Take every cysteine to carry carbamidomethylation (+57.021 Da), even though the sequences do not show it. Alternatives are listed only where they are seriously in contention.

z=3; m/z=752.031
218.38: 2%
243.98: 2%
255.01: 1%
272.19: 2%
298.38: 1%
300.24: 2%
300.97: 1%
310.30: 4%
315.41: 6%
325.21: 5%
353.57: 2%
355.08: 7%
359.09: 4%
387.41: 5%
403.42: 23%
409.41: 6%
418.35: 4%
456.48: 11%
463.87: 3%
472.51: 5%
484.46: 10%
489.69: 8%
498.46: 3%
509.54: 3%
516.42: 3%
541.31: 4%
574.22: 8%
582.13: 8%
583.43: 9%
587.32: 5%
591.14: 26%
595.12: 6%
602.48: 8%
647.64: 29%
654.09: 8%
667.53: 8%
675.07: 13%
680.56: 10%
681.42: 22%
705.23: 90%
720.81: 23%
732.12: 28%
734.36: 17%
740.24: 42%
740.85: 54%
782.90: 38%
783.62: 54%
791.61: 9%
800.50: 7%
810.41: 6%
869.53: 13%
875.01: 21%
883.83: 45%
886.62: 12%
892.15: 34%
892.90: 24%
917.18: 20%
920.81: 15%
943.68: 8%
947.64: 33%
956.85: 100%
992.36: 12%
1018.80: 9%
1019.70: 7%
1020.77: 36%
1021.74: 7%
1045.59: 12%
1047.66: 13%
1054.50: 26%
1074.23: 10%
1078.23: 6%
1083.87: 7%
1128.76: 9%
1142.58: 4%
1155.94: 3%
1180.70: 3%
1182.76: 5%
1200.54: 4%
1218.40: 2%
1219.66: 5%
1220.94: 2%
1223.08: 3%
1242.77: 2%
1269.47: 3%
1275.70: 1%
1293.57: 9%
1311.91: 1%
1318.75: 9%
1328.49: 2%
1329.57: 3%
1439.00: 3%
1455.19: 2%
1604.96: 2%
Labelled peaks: 456.48 (y4+), 1180.70 (y11+), 591.14 (y11++), 1293.57 (y12+ +L), 647.64 (y12++), 705.23 (y13++ +D), 782.90 (y15++ +GV), 892.15 (y16++ +W(+31.99)), 595.12 (y16+++), 956.85 (y17++ +E), 992.36 (y18++ +A), 1020.77 (y19++ +G), 1078.23 (y20++ +D), 272.19 (b3+ +VDG), 1074.23 (b10+), 947.64 (y17-H2O++), 325.21 (b4-H2O+)
Call: VDGAEW(+31.99)GVDLPSVEAQLGSHR
Confidence in the match: very likely
Mods: dioxidation on W6
Formula: C96H148N28O35
Monoisotopic mass: 2253.0662 Da
Share of listed intensity explained: 37%
Bond coverage: 10 of 20
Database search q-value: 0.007
Protein: Plectin (PLEC, Q15149)

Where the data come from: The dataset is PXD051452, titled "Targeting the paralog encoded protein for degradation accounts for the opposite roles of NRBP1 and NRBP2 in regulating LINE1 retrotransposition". The sample is from Homo sapiens. Sample conditions: strain: MCF-7; material: cells; extract: immunoprecipitate, in-gel trypsin digest. The sample was digested using trypsin. The fragment scans are low resolution (about ±0.5 m/z).